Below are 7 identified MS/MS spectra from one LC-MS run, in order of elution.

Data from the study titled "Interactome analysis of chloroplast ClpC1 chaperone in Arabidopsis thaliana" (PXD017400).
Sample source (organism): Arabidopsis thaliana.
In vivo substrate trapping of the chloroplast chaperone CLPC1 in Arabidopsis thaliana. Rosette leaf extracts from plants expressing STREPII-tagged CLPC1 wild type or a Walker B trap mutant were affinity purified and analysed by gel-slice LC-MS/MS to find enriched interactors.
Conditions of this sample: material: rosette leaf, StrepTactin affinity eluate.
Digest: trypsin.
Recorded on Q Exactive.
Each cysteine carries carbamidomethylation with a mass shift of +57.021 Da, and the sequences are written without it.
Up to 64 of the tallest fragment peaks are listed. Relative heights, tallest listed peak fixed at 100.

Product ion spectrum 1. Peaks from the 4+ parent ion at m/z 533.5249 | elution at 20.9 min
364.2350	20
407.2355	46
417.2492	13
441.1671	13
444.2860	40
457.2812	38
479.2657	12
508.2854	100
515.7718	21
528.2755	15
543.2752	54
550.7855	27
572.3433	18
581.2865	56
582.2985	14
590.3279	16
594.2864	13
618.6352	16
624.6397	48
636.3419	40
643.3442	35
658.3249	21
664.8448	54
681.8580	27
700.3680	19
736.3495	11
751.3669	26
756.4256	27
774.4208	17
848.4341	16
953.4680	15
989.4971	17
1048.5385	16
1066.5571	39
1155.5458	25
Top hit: LIHDDKGSVTISNDGATIM[Oxidation]K
Chance of being right: 0.90
Close rivals: none
Backbone bonds with an ion: 9 of 19 | Source protein: T-complex protein 1 subunit eta (CCT7, Q9SF16) | Observed mass: 2130.070 Da
Ion assignments: 364.24 [b3] | 407.24 [y3] | 444.29 [y4-64] | 479.27 [b4] | 508.29 [y4] | 572.34 [y6-64] | 590.33 [b11^2] | 594.29 [b5] | 636.34 [y6] | 681.86 [b13-18^2] | 751.37 [y7] | 848.43 [b8-18] | 1048.54 [b10-18] | 1066.56 [b10]

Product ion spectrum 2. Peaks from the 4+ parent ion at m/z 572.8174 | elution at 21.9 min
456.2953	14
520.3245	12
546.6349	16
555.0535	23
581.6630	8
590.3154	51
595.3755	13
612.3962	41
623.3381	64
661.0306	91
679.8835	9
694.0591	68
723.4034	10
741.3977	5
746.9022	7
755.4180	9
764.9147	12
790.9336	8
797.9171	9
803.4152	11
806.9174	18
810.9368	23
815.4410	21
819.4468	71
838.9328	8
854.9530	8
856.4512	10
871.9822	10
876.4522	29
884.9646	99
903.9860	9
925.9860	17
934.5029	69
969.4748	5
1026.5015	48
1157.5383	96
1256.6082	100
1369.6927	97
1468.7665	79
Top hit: AHVIVMGATNRPNSIDPALRR
Chance of being right: 0.90
Close rivals: none
Backbone bonds with an ion: 9 of 20 | Observed mass: 2287.240 Da
Ion assignments: 520.32 [b5] | 546.63 [y15^3] | 555.05 [y20^4] | 590.32 [y16^3] | 595.38 [y5-17] | 612.40 [y5] | 623.34 [y17^3] | 661.03 [y18^3] | 694.06 [y19^3] | 746.90 [y13-17^2] | 755.42 [y13^2] | 790.93 [y14^2] | 810.94 [y15-17^2] | 819.45 [y15^2] | 838.93 [b16^2] | 876.45 [y16-17^2] | 884.96 [y16^2] | 925.99 [y17-17^2] | 934.50 [y17^2]

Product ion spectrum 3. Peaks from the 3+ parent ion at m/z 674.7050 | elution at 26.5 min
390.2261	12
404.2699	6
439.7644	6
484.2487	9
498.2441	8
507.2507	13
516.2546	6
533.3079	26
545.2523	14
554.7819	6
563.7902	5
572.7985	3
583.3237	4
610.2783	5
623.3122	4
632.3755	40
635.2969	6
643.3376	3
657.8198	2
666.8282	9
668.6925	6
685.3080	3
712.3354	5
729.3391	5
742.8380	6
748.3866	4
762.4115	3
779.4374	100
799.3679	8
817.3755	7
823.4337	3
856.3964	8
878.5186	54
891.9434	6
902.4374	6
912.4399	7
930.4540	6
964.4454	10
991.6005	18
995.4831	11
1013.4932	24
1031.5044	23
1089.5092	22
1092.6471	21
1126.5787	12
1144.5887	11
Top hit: ETQDKQSLTLVFVETKR
Chance of being right: 0.90
Close rivals: none
Backbone bonds with an ion: 7 of 16 | Observed mass: 2021.093 Da
Ion assignments: 390.23 [y6^2] | 439.76 [y7^2] | 507.25 [b9-18^2] | 516.25 [b9^2] | 533.31 [y4] | 563.79 [b10-18^2] | 572.80 [b10^2] | 632.38 [y5] | 668.69 [parent-18^3] | 712.34 [b6-18] | 762.41 [y6-17] | 779.44 [y6] | 799.37 [b7-18] | 817.38 [b7] | 878.52 [y7] | 912.44 [b8-18] | 930.45 [b8] | 991.60 [y8] | 1013.49 [b9-18] | 1031.50 [b9] | 1092.65 [y9] | 1126.58 [b10-18] | 1144.59 [b10]

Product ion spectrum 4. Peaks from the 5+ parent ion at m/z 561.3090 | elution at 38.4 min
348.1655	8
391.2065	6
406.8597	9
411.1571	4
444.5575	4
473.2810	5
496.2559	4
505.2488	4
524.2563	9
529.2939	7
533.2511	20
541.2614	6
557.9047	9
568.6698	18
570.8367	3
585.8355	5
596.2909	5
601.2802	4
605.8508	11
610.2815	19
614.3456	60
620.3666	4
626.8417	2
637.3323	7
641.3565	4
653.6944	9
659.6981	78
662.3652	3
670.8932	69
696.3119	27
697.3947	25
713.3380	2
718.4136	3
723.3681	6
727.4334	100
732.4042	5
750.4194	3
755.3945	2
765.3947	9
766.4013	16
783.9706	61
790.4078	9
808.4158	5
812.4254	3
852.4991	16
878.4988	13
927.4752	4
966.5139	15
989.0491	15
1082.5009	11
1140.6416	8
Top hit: QLGHNYIGSEHLLLGLLREGEGVAAR
Chance of being right: 0.90
Close rivals: none
Backbone bonds with an ion: 10 of 25 | Observed mass: 2801.509 Da
Ion assignments: 348.17 [b6-18^2] | 473.28 [y5] | 529.29 [y10^2] | 533.25 [b5-17] | 541.26 [b10-18^2] | 557.90 [parent-17^5] | 568.67 [y16^3] | 585.84 [y11^2] | 610.28 [b11-17^2] | 614.35 [y12^2] | 659.70 [y19^3] | 662.37 [y13-17^2] | 670.89 [y13^2] | 696.31 [b6-17] | 697.39 [y20^3] | 713.34 [b6] | 718.41 [y14-18^2] | 723.37 [b13-17^2] | 727.43 [y14^2] | 783.97 [y15^2] | 808.42 [b7-18] | 852.50 [y16^2] | 927.48 [y9-17] | 989.05 [y19^2] | 1082.50 [b10-17]

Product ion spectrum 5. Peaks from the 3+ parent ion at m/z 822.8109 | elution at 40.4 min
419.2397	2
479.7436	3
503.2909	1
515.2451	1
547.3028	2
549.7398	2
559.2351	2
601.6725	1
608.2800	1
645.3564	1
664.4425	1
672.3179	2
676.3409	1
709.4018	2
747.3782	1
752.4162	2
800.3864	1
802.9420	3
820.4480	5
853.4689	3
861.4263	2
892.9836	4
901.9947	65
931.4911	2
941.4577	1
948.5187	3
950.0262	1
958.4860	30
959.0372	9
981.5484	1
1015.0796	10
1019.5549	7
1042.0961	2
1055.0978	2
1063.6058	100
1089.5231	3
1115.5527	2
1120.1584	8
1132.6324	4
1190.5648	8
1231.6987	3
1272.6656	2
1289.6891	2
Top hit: LNLPILPTTTIGSFPQTVELRR
Chance of being right: 0.90
Close rivals: none
Backbone bonds with an ion: 8 of 21 | Observed mass: 2465.411 Da
Ion assignments: 645.36 [y11^2] | 664.44 [b6] | 709.40 [y19^3] | 752.42 [y13^2] | 802.94 [y14^2] | 853.47 [y15^2] | 892.98 [y16-18^2] | 901.99 [y16^2] | 950.03 [y17-17^2] | 981.55 [y8-17] | 1015.08 [y18^2] | 1055.10 [y19-17^2] | 1063.61 [y19^2] | 1120.16 [y20^2] | 1272.67 [y11-17] | 1289.69 [y11]

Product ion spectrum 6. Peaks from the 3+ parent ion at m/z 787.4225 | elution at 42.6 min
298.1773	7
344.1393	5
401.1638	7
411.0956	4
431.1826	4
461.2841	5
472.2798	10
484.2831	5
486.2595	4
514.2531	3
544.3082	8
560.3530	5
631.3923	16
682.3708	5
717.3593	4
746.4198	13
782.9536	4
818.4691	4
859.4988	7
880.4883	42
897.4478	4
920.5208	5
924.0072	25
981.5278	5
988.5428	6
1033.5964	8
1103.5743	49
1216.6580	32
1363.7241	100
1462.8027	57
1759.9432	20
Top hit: VADDLSPSIVFIDEIDAVGTKR
Chance of being right: 0.99
Close rivals: none
Backbone bonds with an ion: 13 of 21 | Observed mass: 2359.246 Da
Ion assignments: 298.18 [int(LSP)] | 401.16 [b4] | 431.18 [int(DDLS)] | 461.28 [y4] | 486.26 [y9-17^2] | 514.25 [b5] | 560.35 [y5] | 631.39 [y6] | 682.37 [y12^2] | 746.42 [y7] | 859.50 [y8] | 880.49 [y16^2] | 924.01 [y17^2] | 988.54 [y9] | 1103.57 [y10] | 1216.66 [y11] | 1363.72 [y12] | 1462.80 [y13] | 1759.94 [y16]

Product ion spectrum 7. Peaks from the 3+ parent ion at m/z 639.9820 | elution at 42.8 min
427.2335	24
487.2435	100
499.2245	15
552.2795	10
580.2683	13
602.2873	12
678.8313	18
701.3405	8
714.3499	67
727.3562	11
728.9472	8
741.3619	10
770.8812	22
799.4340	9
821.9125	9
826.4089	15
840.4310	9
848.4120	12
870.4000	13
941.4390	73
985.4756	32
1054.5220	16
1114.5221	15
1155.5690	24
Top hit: EFTLAEIEHFVDPENK
Chance of being right: 0.99
Close rivals: none
Backbone bonds with an ion: 9 of 15 | Observed mass: 1916.924 Da
Ion assignments: 487.24 [y4] | 602.29 [y5] | 678.83 [y11^2] | 701.34 [y6] | 714.35 [y12^2] | 770.88 [y13^2] | 848.41 [y7] | 985.48 [y8] | 1114.52 [y9]